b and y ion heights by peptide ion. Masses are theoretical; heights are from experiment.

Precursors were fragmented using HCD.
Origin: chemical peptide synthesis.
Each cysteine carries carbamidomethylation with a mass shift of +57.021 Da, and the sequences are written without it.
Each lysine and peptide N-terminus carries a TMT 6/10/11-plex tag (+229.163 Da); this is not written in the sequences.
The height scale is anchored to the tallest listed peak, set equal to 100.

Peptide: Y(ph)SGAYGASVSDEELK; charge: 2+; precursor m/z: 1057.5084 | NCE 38
376.28 100 y1
473.20 51 b1
489.36 54 y2
560.23 22 b2
617.25 29 b3
618.40 30 y3
688.29 46 b4
747.45 55 y4
851.35 34 b5
862.47 14 y5
908.38 26 b6
949.50 37 y6
979.41 26 b7
1066.44 5 b8
1135.60 21 y8
1165.51 4 b9
1206.64 9 y9
1263.66 15 y10
1367.57 14 b11
1426.73 8 y11
1496.61 5 b12
1554.78 4 y13
1625.66 5 b13
1641.82 6 y14

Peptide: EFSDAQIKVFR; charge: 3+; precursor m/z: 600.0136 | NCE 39
175.12 40 y1
322.19 7 y2
359.21 23 b1
389.76 3 y4++
421.26 6 y3
446.30 3 y5++
506.28 10 b2
510.33 2 y6++
545.85 100 y7++
593.31 8 b3
603.36 4 y8++
646.88 6 y9++
689.39 27 b8++
708.34 61 b4
720.41 19 y10++
738.93 10 b9++
778.51 4 y4
779.38 12 b5
812.46 12 b10++
891.60 3 y5
907.44 12 b6
1019.66 1 y6
1020.52 3 b7
1090.69 2 y7
1205.72 1 y8
1292.75 2 y9

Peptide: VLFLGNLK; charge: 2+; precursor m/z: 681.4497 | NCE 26
329.24 80 b1
376.28 32 y1
442.32 43 b2
589.39 45 b3
603.40 11 y3
660.42 100 y4
702.48 77 b4
773.51 34 y5
873.54 8 b6
920.58 52 y6
986.62 12 b7
1033.66 70 y7

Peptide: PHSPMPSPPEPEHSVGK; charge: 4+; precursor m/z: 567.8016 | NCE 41
232.64 28 b2++
276.16 42 b3++
324.69 62 b4++
376.28 26 y1
378.73 29 y5++
390.21 15 b5++
433.30 83 y2
435.90 8 y10+++
443.25 4 y6++
464.28 40 b2
491.78 46 y7++
532.37 46 y3
551.31 78 b3
556.30 4 y8++
604.83 25 y9++
619.40 68 y4
648.37 7 b4
653.35 100 y10++
696.87 7 y11++
745.40 4 y12++
756.46 22 y5
779.41 30 b5
885.50 5 y6
982.55 30 y7
1111.59 3 y8
1208.65 8 y9